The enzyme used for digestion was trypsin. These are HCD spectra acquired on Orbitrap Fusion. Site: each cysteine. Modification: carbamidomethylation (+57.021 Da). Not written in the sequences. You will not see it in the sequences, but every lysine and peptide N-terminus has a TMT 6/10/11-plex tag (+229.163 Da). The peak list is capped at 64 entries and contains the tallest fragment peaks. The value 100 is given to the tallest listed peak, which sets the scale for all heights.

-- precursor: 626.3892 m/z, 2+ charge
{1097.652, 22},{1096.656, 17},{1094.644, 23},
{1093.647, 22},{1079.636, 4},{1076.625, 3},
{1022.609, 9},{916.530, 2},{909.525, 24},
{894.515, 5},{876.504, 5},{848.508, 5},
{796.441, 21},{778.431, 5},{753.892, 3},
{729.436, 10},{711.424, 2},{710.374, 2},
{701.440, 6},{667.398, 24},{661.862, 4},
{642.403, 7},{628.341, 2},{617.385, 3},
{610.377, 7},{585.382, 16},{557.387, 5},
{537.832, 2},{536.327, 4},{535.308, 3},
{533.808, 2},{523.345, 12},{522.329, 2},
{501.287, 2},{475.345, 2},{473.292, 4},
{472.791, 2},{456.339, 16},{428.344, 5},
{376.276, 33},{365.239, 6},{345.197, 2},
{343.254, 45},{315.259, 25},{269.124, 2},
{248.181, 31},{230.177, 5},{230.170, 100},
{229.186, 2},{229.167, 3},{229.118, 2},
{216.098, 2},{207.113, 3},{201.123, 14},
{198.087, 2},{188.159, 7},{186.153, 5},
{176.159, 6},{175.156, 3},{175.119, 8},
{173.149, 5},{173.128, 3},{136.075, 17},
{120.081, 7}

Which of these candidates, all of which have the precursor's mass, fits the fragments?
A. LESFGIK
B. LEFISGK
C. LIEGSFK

The answer is C, LIEGSFK. The counts of b and y ions that match are 4 for A, 4 for B and 12 for C.

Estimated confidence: secure
Peak annotations: 230.170 is intact tag, 343.254 is b1, 376.276 is y1, 315.259 is a1, 909.525 is y6, 667.398 is y4, 796.441 is y5, 585.382 is b3, 456.339 is b2, 523.345 is y2, 729.436 is b5, 642.403 is b4, 610.377 is y3, 120.081 is immonium F, 701.440 is a5, 778.431 is y5-18, 428.344 is a2, 848.508 is a6, 557.387 is a3, 876.504 is b6, 617.385 is p-18^2, 711.424 is b5-18